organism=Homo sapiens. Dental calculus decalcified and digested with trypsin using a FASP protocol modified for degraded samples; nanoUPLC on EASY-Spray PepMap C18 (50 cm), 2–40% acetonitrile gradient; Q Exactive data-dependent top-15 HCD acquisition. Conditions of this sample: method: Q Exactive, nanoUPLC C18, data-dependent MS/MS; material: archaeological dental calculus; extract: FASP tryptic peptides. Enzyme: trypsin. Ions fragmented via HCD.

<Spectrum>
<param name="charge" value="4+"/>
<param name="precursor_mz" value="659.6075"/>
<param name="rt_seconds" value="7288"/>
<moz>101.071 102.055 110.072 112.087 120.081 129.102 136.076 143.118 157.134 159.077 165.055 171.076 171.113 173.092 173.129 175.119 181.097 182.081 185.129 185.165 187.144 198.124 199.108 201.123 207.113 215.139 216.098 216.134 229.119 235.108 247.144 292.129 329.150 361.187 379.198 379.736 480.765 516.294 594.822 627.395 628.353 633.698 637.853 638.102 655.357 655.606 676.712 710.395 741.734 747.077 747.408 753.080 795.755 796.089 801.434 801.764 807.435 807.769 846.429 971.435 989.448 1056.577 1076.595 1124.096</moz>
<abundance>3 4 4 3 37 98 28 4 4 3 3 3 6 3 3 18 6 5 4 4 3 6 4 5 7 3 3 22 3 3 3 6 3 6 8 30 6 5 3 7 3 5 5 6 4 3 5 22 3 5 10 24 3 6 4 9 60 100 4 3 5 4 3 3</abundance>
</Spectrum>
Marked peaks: y1 +R (175.119), y6++ (379.736), y8++ +SD (480.765), y10++ +VE (594.822), y16+++ (633.698), y17+++ +E (676.712), y18+++ +T (710.395), y19+++ +Q (753.080), y20+++ +Y (807.435), y21++++ +K (637.853), b2 +SK (216.134), b3 +Y (379.198), b13+++ (516.294), y5-NH3 (628.353), y18-NH3++ (1056.577), b2-H2O (198.124), b2-NH3 (199.108), b3-H2O (361.187), b3-H2O++ (181.097), parent-NH3++++ (655.357), Imm-Q (101.071), Imm-E (102.055), Imm-R-NH3 (112.087), Imm-Y (136.076), y21++++ 13C (638.102), parent-NH3++++ 13C (655.606), y20+++ 13C (807.769)
Best candidate: SKYQTEQSLRLLVESDINSIRR
Estimated confidence: highly likely, 90%
Modifications: none
Molecular formula: C112H191N35O38
Mass error: -3.0 ppm
Share of listed intensity explained: 58%
Cleavages seen: 11 of 21
Protein match: Keratin, type I cuticular Ha4 (KRT34, O76011)
Location: 143-164
Species: Homo sapiens
Measured neutral mass: 2634.401 Da
Stretches of unproven order: Q7-L12, S15-D16, I17-R21